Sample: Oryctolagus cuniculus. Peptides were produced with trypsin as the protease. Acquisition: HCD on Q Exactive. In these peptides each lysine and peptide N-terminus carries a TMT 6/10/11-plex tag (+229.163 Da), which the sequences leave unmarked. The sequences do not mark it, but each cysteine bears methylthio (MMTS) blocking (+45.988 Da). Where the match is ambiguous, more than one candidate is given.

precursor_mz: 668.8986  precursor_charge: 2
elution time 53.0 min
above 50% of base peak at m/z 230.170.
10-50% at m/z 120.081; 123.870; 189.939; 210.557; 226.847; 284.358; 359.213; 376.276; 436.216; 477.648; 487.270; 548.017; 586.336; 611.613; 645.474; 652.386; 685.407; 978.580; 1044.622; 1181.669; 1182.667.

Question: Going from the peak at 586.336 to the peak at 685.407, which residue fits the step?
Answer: The two peaks differ by 99.071; this matches valine (V), residue mass 99.068.

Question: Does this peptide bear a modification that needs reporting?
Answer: No, nothing to report.

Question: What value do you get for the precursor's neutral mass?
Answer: A neutral mass of 1335.783 Da follows from (m/z − 1.00728) × 2.

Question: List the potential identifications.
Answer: EQVVFEK (confidence 0.90)

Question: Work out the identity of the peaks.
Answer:
120.081 → Imm-F
230.170 → intact tag
359.213 → b1
376.276 → y1
487.270 → b2
586.336 → b3
652.386 → y3
685.407 → b4
978.580 → y6

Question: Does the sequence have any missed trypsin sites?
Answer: None were missed.

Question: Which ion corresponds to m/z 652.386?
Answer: m/z 652.386 is y3: the last 3 residues (FEK), charge 1+.

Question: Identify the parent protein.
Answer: Coatomer subunit zeta (COPZ2, A0A5F9C3L6), residues 73 to 79.